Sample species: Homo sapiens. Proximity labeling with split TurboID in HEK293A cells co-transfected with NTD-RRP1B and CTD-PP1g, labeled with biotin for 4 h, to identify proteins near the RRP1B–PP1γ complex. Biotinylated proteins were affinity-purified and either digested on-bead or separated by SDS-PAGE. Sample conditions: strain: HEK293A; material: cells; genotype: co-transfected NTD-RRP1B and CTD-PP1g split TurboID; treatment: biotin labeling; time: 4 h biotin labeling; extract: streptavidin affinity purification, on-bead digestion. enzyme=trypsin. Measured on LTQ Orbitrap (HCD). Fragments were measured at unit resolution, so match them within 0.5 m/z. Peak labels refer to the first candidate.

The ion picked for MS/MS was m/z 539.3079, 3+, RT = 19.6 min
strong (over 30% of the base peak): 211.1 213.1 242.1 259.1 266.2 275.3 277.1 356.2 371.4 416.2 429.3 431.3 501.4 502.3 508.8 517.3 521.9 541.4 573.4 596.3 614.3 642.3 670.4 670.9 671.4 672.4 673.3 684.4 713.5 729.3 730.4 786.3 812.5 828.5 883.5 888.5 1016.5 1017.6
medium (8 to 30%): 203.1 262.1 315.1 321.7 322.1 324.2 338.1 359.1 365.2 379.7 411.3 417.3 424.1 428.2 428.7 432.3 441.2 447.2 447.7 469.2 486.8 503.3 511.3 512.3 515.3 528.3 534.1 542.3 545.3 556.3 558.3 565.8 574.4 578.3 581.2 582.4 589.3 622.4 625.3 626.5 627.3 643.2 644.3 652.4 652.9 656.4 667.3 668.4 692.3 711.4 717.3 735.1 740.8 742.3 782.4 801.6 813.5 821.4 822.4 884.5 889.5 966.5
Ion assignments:
- y9, 888.5
- y13^2, 670.4
- b2-18, 259.1
- y6, 573.4
- y10, 1016.5
- y5, 502.3
- b2, 277.1
- y10+i, 1017.6
- y10^2, 508.8
- y2, 275.3
- y4, 431.3
- b4-18, 469.2
- y6+i, 574.4
- y8, 801.6
- y9+i, 889.5
- b6-17, 711.4
- b10^2, 558.3
Possible sequences: {"EM[Oxidation]PLLKSEVAAGVKK": "confident, 99%"}
Error: +0.2 ppm
Intensity explained: 24%